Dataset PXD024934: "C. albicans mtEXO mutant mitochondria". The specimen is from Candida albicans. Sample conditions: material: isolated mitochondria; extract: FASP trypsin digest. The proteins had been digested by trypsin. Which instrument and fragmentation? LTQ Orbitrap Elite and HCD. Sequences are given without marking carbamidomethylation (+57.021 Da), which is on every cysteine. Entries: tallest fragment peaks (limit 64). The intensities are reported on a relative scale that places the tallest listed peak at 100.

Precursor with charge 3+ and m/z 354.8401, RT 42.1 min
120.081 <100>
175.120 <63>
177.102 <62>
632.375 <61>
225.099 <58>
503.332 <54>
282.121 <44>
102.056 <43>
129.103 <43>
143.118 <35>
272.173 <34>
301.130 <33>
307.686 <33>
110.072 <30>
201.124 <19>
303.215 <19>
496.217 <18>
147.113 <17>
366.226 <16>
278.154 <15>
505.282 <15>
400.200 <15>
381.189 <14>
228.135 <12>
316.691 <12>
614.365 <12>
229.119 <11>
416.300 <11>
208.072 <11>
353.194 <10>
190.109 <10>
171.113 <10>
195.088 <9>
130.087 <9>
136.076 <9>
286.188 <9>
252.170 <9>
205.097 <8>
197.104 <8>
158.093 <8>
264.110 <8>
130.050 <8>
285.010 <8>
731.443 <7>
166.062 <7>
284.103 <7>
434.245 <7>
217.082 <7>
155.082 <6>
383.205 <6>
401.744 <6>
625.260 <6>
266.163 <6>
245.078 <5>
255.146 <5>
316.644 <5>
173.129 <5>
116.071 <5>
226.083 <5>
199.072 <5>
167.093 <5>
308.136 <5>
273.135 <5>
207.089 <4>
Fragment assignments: 175.120 y1 +R | 272.173 y2 +P | 301.130 b2 +YH | 400.200 b3 +V | 158.093 y1-NH3 | 255.146 y2-NH3 | 383.205 y3-H2O | 273.135 a2 | 102.056 imm. E | 110.072 imm. H | 120.081 imm. F | 136.076 imm. Y
First choice: YHVFDEPR
Match probability: 0.95
Modifications: none
Chemical formula: C49H67N13O14
Calculated monoisotopic mass: 1061.4930 Da
Precursor error: +5.1 ppm
Bond coverage: 4 of 7
Source protein: Cwh43p (CWH43, A0A1D8PRY4)
Location: 974-981